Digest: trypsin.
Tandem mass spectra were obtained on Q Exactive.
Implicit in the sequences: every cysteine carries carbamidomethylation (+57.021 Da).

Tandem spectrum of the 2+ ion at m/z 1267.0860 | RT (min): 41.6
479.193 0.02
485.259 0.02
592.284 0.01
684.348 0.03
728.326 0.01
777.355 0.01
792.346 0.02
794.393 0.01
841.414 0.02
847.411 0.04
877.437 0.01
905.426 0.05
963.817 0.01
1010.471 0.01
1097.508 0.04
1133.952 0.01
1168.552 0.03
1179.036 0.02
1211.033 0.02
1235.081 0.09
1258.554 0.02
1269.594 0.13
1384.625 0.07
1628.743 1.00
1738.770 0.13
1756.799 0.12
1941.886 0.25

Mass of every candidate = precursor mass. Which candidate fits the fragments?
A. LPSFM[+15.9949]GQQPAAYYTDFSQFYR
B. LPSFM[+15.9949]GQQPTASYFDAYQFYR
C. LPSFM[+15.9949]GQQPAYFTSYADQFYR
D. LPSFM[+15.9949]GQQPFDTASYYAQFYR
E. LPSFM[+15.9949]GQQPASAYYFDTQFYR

Final answer: D, LPSFM[+15.9949]GQQPFDTASYYAQFYR.

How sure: 99%
Annotated peaks: 485.259 y3; 592.284 b5; 684.348 y5; 777.355 b7; 847.411 y6; 905.426 b8; 1010.471 y7; 1097.508 y8; 1168.552 y9; 1235.081 parent-CH4SO 2+; 1258.554 parent-NH3 2+; 1269.594 y10; 1384.625 y11; 1628.743 y13; 1738.770 y14-H2O; 1756.799 y14; 1941.886 y16